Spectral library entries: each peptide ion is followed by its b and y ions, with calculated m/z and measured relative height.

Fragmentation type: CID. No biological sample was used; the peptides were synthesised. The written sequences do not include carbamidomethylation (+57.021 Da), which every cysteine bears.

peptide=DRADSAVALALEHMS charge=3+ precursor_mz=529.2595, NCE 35
• 172.090,0.002 "b3^2"
• 237.090,0.078 "y2"
• 252.100,0.003 "y4^2"
• 272.135,0.006 "b2"
• 273.119,0.004 "b5^2"
• 308.638,0.009 "b6^2"
• 308.642,0.009 "y5^2"
• 343.172,0.015 "b3"
• 344.160,0.061 "y6^2"
• 358.172,0.035 "b7^2"
• 374.149,0.120 "y3"
• 393.691,0.167 "b8^2"
• 400.702,0.085 "y7^2"
• 436.221,0.074 "y8^2"
• 450.233,0.405 "b9^2"
• 458.199,0.046 "b4"
• 485.751,0.673 "b10^2"
• 485.755,0.673 "y9^2"
• 503.192,0.444 "y4"
• 542.293,0.354 "b11^2"
• 545.231,0.006 "b5"
• 564.790,0.008 "y11^2"
• 606.815,0.147 "b12^2"
• 616.269,0.417 "b6"
• 616.276,0.417 "y5"
• 622.303,0.013 "y12^2"
• 657.822,0.016 "y13^2"
• 675.344,0.569 "b13^2"
• 687.313,0.268 "y6"
• 715.337,0.105 "b7"
• 735.872,0.012 "y14^2"
• 740.864,1.000 "b14^2"
• 786.374,0.136 "b8"
• 800.397,0.078 "y7"
• 871.434,0.039 "y8"
• 899.458,0.027 "b9"
• 970.495,0.046 "b10"
• 970.503,0.046 "y9"
• 1212.622,0.001 "b12"

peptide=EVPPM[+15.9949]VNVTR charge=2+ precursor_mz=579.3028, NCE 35
• 175.119,0.003 "y1"
• 229.118,0.004 "b2"
• 276.167,0.011 "y2"
• 294.677,0.001 "y5^2"
• 326.171,0.001 "b3"
• 368.195,0.001 "y6^2"
• 375.235,0.009 "y3"
• 423.224,0.001 "b4"
• 465.247,1.000 "y8^2"
• 489.278,0.012 "y4"
• 514.781,0.004 "y9^2"
• 570.259,0.127 "b5"
• 588.346,0.008 "y5"
• 669.328,0.001 "b6"
• 735.382,0.003 "y6"
• 783.371,0.012 "b7"
• 832.435,0.011 "y7"
• 882.439,0.011 "b8"
• 929.487,0.030 "y8"
• 983.487,0.002 "b9"
• 1028.556,0.002 "y9"

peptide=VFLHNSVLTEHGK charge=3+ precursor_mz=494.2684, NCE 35
• 147.113,0.004 "y1"
• 171.100,0.008 "y3^2"
• 204.134,0.023 "y2"
• 247.144,0.203 "b2"
• 249.147,0.009 "b4^2"
• 286.145,0.069 "y5^2"
• 306.169,0.007 "b5^2"
• 341.193,0.096 "y3"
• 342.687,0.186 "y6^2"
• 349.685,0.075 "b6^2"
• 360.228,0.027 "b3"
• 392.222,0.028 "y7^2"
• 399.219,0.096 "b7^2"
• 435.738,0.016 "y8^2"
• 455.761,0.057 "b8^2"
• 470.236,0.125 "y4"
• 492.759,0.001 "y9^2"
• 497.287,0.011 "b4"
• 506.285,0.012 "b9^2"
• 561.289,0.419 "y10^2"
• 570.806,0.012 "b10^2"
• 571.283,0.548 "y5"
• 611.330,0.022 "b5"
• 617.831,1.000 "y11^2"
• 639.336,0.071 "b11^2"
• 667.846,0.045 "b12^2"
• 684.367,0.677 "y6"
• 691.365,0.582 "y12^2"
• 698.362,0.137 "b6"
• 783.436,0.044 "y7"
• 797.430,0.246 "b7"
• 870.468,0.020 "y8"
• 910.515,0.029 "b8"
• 984.511,0.048 "y9"
• 1011.562,0.001 "b9"
• 1140.605,0.003 "b10"

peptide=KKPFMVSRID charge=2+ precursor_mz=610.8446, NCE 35
• 247.129,0.073 "y2"
• 257.197,0.090 "b2"
• 295.169,0.002 "y5^2"
• 354.250,0.007 "b3"
• 366.217,0.003 "b6^2"
• 403.230,0.013 "y3"
• 434.223,0.005 "y7^2"
• 482.750,0.171 "y8^2"
• 487.784,0.489 "b8^2"
• 490.262,0.050 "y4"
• 501.318,0.018 "b4"
• 544.326,0.713 "b9^2"
• 546.797,0.560 "y9^2"
• 589.330,0.137 "y5"
• 632.359,0.019 "b5"
• 720.371,0.056 "y6"
• 731.427,0.032 "b6"
• 818.459,0.020 "b7"
• 867.439,0.034 "y7"
• 964.492,1.000 "y8"
• 974.560,0.102 "b8"
• 1087.645,0.016 "b9"
• 1092.587,0.209 "y9"

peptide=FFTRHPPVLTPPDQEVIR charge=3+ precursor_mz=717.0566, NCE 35
• 288.203,0.013 "y2"
• 295.144,0.072 "b2"
• 345.180,0.019 "b5^2"
• 380.203,0.018 "y6^2"
• 387.271,0.017 "y3"
• 393.706,0.021 "b6^2"
• 396.192,0.012 "b3"
• 428.730,0.054 "y7^2"
• 442.232,0.105 "b7^2"
• 477.256,1.000 "y8^2"
• 491.767,0.197 "b8^2"
• 516.314,0.023 "y4"
• 527.780,0.059 "y9^2"
• 548.309,0.156 "b9^2"
• 552.293,0.067 "b4"
• 584.322,0.019 "y10^2"
• 598.832,0.284 "b10^2"
• 644.373,0.126 "y5"
• 647.359,0.028 "b11^2"
• 682.383,0.058 "y12^2"
• 689.352,0.440 "b5"
• 695.885,0.196 "b12^2"
• 730.909,0.316 "y13^2"
• 753.399,0.065 "b13^2"
• 759.400,0.290 "y6"
• 786.405,0.023 "b6"
• 799.438,0.026 "y14^2"
• 817.428,0.023 "b14^2"
• 856.452,0.215 "y7"
• 877.489,0.014 "y15^2"
• 883.457,0.004 "b7"
• 928.013,0.053 "y16^2"
• 931.483,0.020 "b16^2"
• 953.505,0.623 "y8"
• 982.526,0.047 "b8"
• 988.025,0.012 "b17^2"
• 1001.547,0.013 "y17^2"
• 1054.553,0.138 "y9"
• 1095.610,0.057 "b9"
• 1167.637,0.053 "y10"
• 1196.657,0.206 "b10"
• 1266.705,0.008 "y11"
• 1293.710,0.001 "b11"
• 1363.758,0.010 "y12"
• 1390.763,0.001 "b12"
• 1505.790,0.001 "b13"

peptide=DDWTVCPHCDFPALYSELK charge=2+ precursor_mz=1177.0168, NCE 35
• 389.239,0.012 "y3"
• 417.140,0.022 "b3"
• 476.271,0.129 "y4"
• 518.188,0.043 "b4"
• 534.292,0.012 "y9^2"
• 586.218,0.008 "b9^2"
• 591.806,0.013 "y10^2"
• 617.257,0.038 "b5"
• 639.335,0.088 "y5"
• 643.732,0.020 "b10^2"
• 717.266,0.033 "b11^2"
• 740.350,0.247 "y12^2"
• 752.419,0.086 "y6"
• 765.792,0.022 "b12^2"
• 777.287,0.049 "b6"
• 788.877,0.136 "y13^2"
• 801.311,0.071 "b13^2"
• 823.456,0.045 "y7"
• 857.853,0.026 "b14^2"
• 868.892,0.266 "y14^2"
• 874.340,0.014 "b7"
• 918.426,0.115 "y15^2"
• 920.509,0.261 "y8"
• 939.385,0.051 "b15^2"
• 968.950,0.122 "y16^2"
• 982.901,0.035 "b16^2"
• 1011.399,0.217 "b8"
• 1061.990,1.000 "y17^2"
• 1067.577,0.370 "y9"
• 1103.964,0.052 "b18^2"
• 1182.604,0.034 "y10"
• 1286.457,0.257 "b10"
• 1342.635,0.271 "y11"
• 1433.525,0.223 "b11"
• 1479.694,0.063 "y12"
• 1530.578,0.006 "b12"
• 1576.746,0.896 "y13"
• 1601.615,0.093 "b13"
• 1714.699,0.152 "b14"
• 1736.777,0.259 "y14"
• 1835.845,0.027 "y15"
• 1877.762,0.061 "b15"
• 1936.893,0.002 "y16"
• 1964.794,0.011 "b16"

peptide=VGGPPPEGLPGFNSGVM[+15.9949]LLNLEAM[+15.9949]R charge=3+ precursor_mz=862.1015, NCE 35
• 311.171,0.008 "b4"
• 318.163,0.005 "y5^2"
• 322.154,0.043 "y2"
• 375.184,0.031 "y6^2"
• 393.191,0.208 "y3"
• 408.224,0.023 "b5"
• 488.268,0.058 "y8^2"
• 505.277,0.052 "b6"
• 522.234,0.283 "y4"
• 561.786,0.115 "y9^2"
• 611.320,0.038 "y10^2"
• 634.320,0.099 "b7"
• 635.318,0.164 "y5"
• 639.831,0.042 "y11^2"
• 683.347,0.138 "y12^2"
• 691.341,0.060 "b8"
• 740.368,0.127 "y13^2"
• 749.361,0.610 "y6"
• 804.425,1.000 "b9"
• 842.413,0.092 "y15^2"
• 862.445,0.002 "y7"
• 890.940,0.780 "y16^2"
• 901.478,0.057 "b10"
• 947.482,0.027 "y17^2"
• 958.499,0.105 "b11"
• 975.529,0.214 "y8"
• 975.992,0.214 "y18^2"
• 1040.514,0.029 "y19^2"
• 1105.568,0.190 "b12"
• 1122.565,0.197 "y9"
• 1137.567,0.110 "y21^2"
• 1214.604,0.021 "y23^2"
• 1219.611,0.123 "b13"
• 1221.633,0.059 "y10"
• 1278.654,0.052 "y11"
• 1306.643,0.049 "b14"
• 1363.664,0.034 "b15"
• 1365.687,0.029 "y12"
• 1462.733,0.082 "b16"
• 1479.729,0.020 "y13"
• 1609.768,0.027 "b17"
• 1722.852,0.004 "b18"
• 1835.936,0.024 "b19"
• 1949.979,0.005 "b20"

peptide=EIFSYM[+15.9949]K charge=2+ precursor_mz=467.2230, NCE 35
• 147.113,0.057 "y1"
• 243.134,0.106 "b2"
• 294.148,0.153 "y2"
• 346.160,0.638 "y5^2"
• 390.202,0.038 "b3"
• 457.212,0.518 "y3"
• 544.244,1.000 "y4"
• 640.298,0.018 "b5"
• 691.312,0.462 "y5"
• 787.333,0.042 "b6"
• 804.396,0.022 "y6"

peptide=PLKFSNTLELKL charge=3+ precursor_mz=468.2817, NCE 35
• 132.102,0.006 "y1"
• 170.123,0.004 "b3^2"
• 187.144,0.058 "y3^2"
• 211.144,0.143 "b2"
• 251.665,0.006 "y4^2"
• 260.197,0.202 "y2"
• 287.173,0.013 "b5^2"
• 308.207,0.088 "y5^2"
• 339.239,0.086 "b3"
• 344.195,0.057 "b6^2"
• 373.281,0.713 "y3"
• 394.719,0.155 "b7^2"
• 415.753,0.039 "y7^2"
• 451.261,0.244 "b8^2"
• 459.269,0.020 "y8^2"
• 486.307,0.064 "b4"
• 502.324,1.000 "y4"
• 515.782,0.566 "b9^2"
• 532.803,0.024 "y9^2"
• 572.324,0.316 "b10^2"
• 573.340,0.076 "b5"
• 596.850,0.427 "y10^2"
• 615.408,0.588 "y5"
• 636.372,0.614 "b11^2"
• 653.392,0.304 "y11^2"
• 687.382,0.115 "b6"
• 716.455,0.134 "y6"
• 788.430,0.130 "b7"
• 830.498,0.018 "y7"
• 901.514,0.040 "b8"
• 917.530,0.034 "y8"
• 1030.557,0.080 "b9"
• 1064.599,0.031 "y9"
• 1143.641,0.095 "b10"

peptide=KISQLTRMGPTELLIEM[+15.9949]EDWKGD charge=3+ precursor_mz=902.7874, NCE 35
• 253.124,0.002 "y4^2"
• 319.161,0.073 "y3"
• 329.218,0.011 "b3"
• 336.208,0.003 "b6^2"
• 375.159,0.004 "y6^2"
• 414.259,0.010 "b7^2"
• 448.676,0.009 "y7^2"
• 457.277,0.013 "b4"
• 479.779,0.024 "b8^2"
• 505.241,0.187 "y4"
• 508.289,0.012 "b9^2"
• 513.198,0.011 "y8^2"
• 569.740,0.013 "y9^2"
• 570.361,0.030 "b5"
• 607.340,0.040 "b11^2"
• 620.267,0.052 "y5"
• 626.282,0.011 "y10^2"
• 671.409,0.031 "b6"
• 671.861,0.153 "b12^2"
• 728.403,0.298 "b13^2"
• 747.345,0.034 "y12^2"
• 749.310,0.067 "y6"
• 784.945,0.654 "b14^2"
• 797.869,0.045 "y13^2"
• 827.510,0.204 "b7"
• 841.487,0.401 "b15^2"
• 846.395,0.085 "y14^2"
• 874.906,0.184 "y15^2"
• 896.345,0.006 "y7"
• 906.008,0.056 "b16^2"
• 940.426,0.027 "y16^2"
• 958.550,0.046 "b8"
• 979.526,0.100 "b17^2"
• 1015.572,0.104 "b9"
• 1018.477,0.036 "y17^2"
• 1025.388,0.243 "y8"
• 1044.047,0.176 "b18^2"
• 1069.001,0.063 "y18^2"
• 1101.561,1.000 "b19^2"
• 1112.625,0.048 "b10"
• 1125.543,0.081 "y19^2"
• 1138.472,0.277 "y9"
• 1189.572,0.044 "y20^2"
• 1194.601,0.854 "b20^2"
• 1213.672,0.054 "b11"
• 1233.088,0.431 "y21^2"
• 1251.556,0.107 "y10"
• 1258.648,0.087 "b21^2"
• 1287.159,0.016 "b22^2"
• 1289.630,0.240 "y22^2"
• 1342.715,0.030 "b12"
• 1364.640,0.043 "y11"
• 1455.799,0.025 "b13"
• 1493.683,0.005 "y12"
• 1568.883,0.020 "b14"
• 1594.730,0.002 "y13"
• 1681.967,0.018 "b15"
• 1691.783,0.004 "y14"
• 1748.805,0.007 "y15"
• 1811.010,0.005 "b16"
• 1879.845,0.003 "y16"

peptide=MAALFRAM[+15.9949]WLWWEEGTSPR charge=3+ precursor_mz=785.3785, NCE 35
• 259.140,0.010 "y5^2"
• 272.172,0.168 "y2"
• 274.122,0.050 "b3"
• 359.204,0.352 "y3"
• 381.210,0.013 "b7^2"
• 387.206,0.025 "b4"
• 388.183,0.017 "y7^2"
• 454.728,0.070 "b8^2"
• 460.251,0.153 "y4"
• 481.222,0.138 "y8^2"
• 517.273,0.488 "y5"
• 534.274,0.079 "b5"
• 547.767,0.118 "b9^2"
• 574.262,0.275 "y9^2"
• 604.309,0.432 "b10^2"
• 630.804,0.080 "y10^2"
• 646.315,0.470 "y6"
• 690.376,0.230 "b6"
• 697.349,1.000 "b11^2"
• 723.844,0.204 "y11^2"
• 761.413,0.246 "b7"
• 775.358,0.725 "y7"
• 790.389,0.106 "b12^2"
• 832.880,0.082 "y13^2"
• 854.910,0.680 "b13^2"
• 908.448,0.210 "b8"
• 910.930,0.222 "y14^2"
• 919.431,0.748 "b14^2"
• 947.942,0.397 "b15^2"
• 961.437,0.760 "y8"
• 984.465,0.384 "y15^2"
• 1041.007,0.108 "y16^2"
• 1041.982,0.315 "b17^2"
• 1076.525,0.402 "y17^2"
• 1094.527,0.133 "b9"
• 1112.044,0.093 "y18^2"
• 1147.517,0.389 "y9"
• 1207.611,0.390 "b10"
• 1260.601,0.031 "y10"
• 1393.691,0.229 "b11"
• 1446.680,0.011 "y11"
• 1579.770,0.025 "b12"
• 1664.753,0.003 "y13"
• 1708.813,0.002 "b13"

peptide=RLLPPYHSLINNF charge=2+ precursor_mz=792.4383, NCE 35
• 270.192,0.050 "b2"
• 280.129,0.033 "y2"
• 383.277,0.599 "b3"
• 394.172,0.104 "y3"
• 439.256,0.097 "b7^2"
• 480.329,0.047 "b4"
• 482.772,0.268 "b8^2"
• 504.251,0.015 "y8^2"
• 507.256,0.093 "y4"
• 539.314,0.214 "b9^2"
• 552.777,0.210 "y9^2"
• 577.382,0.043 "b5"
• 595.856,0.415 "b10^2"
• 601.304,0.095 "y10^2"
• 620.340,0.076 "y5"
• 652.877,1.000 "b11^2"
• 657.846,0.070 "y11^2"
• 707.372,0.169 "y6"
• 714.388,0.041 "y12^2"
• 740.445,0.438 "b6"
• 844.431,0.192 "y7"
• 877.504,0.527 "b7"
• 964.536,0.176 "b8"
• 1007.495,0.051 "y8"
• 1077.620,0.337 "b9"
• 1104.547,0.533 "y9"
• 1190.704,0.476 "b10"
• 1201.600,0.787 "y10"
• 1304.747,0.420 "b11"
• 1314.684,0.032 "y11"
• 1418.790,0.005 "b12"
• 1427.768,0.004 "y12"

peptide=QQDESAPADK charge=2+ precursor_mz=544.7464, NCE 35
• 251.137,0.026 "y5^2"
• 257.124,0.027 "b2"
• 262.140,0.594 "y2"
• 333.177,0.242 "y3"
• 359.174,0.122 "y7^2"
• 372.151,0.049 "b3"
• 430.230,0.038 "y4"
• 501.194,0.170 "b4"
• 501.267,0.170 "y5"
• 588.226,0.025 "b5"
• 588.299,0.025 "y6"
• 659.263,0.021 "b6"
• 717.341,0.113 "y7"
• 756.316,0.228 "b7"
• 827.353,1.000 "b8"
• 832.368,0.010 "y8"
• 942.380,0.306 "b9"
• 960.427,0.145 "y9"